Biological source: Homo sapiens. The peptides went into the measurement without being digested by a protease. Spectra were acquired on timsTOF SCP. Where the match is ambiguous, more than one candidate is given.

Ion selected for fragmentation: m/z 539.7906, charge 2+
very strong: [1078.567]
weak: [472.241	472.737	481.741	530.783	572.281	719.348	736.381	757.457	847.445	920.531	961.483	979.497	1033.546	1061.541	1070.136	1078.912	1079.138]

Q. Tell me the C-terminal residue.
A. V (valine).

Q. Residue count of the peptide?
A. Number of residues: 9.

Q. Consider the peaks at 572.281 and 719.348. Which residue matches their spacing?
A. The spacing comes out at 147.067. That corresponds to phenylalanine (F), residue mass 147.068.

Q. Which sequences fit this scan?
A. RQTEGFKNV (confidence 99%)

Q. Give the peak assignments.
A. b8-18^2 472.241, b8-17^2 472.737, precursor-18^2 530.783, b5 572.281, b6 719.348, b7 847.445, b8 961.483, precursor 1078.567

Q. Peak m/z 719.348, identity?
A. Assignment for m/z 719.348: b6, i.e. the first 6 residues (RQTEGF), charge 1+.